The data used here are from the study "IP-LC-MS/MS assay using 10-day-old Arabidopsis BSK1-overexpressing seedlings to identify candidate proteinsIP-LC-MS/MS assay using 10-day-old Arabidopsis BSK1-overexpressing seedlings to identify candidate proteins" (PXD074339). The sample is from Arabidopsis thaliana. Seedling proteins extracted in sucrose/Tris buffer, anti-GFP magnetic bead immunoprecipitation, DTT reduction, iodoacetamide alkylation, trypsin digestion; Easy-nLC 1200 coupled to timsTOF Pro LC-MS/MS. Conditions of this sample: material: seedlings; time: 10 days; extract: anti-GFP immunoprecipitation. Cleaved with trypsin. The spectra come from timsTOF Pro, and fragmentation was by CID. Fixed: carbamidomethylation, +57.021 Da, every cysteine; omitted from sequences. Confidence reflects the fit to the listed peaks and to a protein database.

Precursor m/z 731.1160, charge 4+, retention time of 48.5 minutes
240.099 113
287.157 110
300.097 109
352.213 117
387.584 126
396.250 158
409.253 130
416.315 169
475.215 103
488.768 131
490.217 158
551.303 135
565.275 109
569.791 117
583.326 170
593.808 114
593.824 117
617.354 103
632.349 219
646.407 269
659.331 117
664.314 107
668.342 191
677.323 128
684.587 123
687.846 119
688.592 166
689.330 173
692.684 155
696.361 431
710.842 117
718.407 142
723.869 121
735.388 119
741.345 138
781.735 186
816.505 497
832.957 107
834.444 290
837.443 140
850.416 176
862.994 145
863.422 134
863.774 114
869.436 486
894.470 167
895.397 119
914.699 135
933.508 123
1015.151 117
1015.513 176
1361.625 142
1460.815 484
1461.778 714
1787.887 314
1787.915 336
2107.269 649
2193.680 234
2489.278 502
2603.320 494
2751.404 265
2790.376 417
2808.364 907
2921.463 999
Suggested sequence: LGFNFDLNKHCAIEGAASCLGTEKLR (0.90)
Elemental formula: C126H201N37O39S2
Error: +0.9 ppm
Explained intensity: 34%
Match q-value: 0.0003
Assignments: {"p": 2921.463, "y25": 2808.364, "y7": 816.505, "y13²⁺": 696.361, "y25-H2O": 2790.376, "b16": 1787.887, "y5": 646.407, "y24": 2751.404, "y21³⁺": 781.735, "b15-NH3²⁺": 850.416, "y8²⁺": 488.768, "y13-NH3²⁺": 687.846, "y6²⁺": 352.213, "b10²⁺": 593.808}